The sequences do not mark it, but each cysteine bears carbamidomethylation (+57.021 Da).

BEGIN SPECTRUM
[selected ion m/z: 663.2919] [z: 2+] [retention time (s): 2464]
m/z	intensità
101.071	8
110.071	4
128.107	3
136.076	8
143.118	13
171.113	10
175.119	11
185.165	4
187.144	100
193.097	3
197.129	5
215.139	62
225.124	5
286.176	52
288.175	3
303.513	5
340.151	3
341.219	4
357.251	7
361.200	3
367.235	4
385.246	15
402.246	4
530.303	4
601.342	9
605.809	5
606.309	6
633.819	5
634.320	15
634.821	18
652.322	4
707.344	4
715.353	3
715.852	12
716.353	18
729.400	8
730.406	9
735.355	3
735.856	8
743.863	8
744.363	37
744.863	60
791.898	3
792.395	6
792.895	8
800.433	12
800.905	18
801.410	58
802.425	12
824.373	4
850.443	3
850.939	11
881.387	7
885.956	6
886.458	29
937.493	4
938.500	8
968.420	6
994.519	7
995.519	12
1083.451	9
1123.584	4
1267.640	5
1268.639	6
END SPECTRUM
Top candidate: ELDSGGDYQWR
Chance of being right: 0.99
Mods: none
Chemical formula: C57H80N16O21
Calculated monoisotopic mass: 1324.5684 Da
Error: +0.6 ppm
Share of listed intensity explained: 16%
Backbone bonds with an ion: 7 of 10
Neutral mass: 1324.569 Da
Order not fixed by the main ion series: E1-L2, G6-D7, Y8-Q9
Annotated peaks: 175.119: y1, 361.200: y2, 652.322: y4, 824.373: y6, 881.387: y7, 968.420: y8, 1083.451: y9, 225.124: b2-H2O, 340.151: b3-H2O, 215.139: a2, 101.071: immonium Q, 136.076: immonium Y
Probably co-isolated: TIAVIGYGSQGHAQAQNLR, charge 3, m/z 662.02; its peaks: 286.176: b3, 385.246: b4, 402.246: y3, 530.303: y4, 601.342: y5, 729.400: y6, 800.433: y7, 937.493: y8, 994.519: y9

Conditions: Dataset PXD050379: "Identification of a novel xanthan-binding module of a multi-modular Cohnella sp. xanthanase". The biological source of the sample is Cohnella sp. Culture supernatants in LDS buffer, short NuPAGE run, in-gel trypsin digestion; nanoLC C18 110 min gradient on Q Exactive HF-X, positive DDA HCD; MaxQuant LFQ. Sample conditions: strain: 56 VKM B-36720; genome: JAZDQE000000000; material: culture supernatant (secretome); extract: in-gel tryptic digest. Proteins were subjected to digestion with trypsin. MS2 fragmentation method: HCD.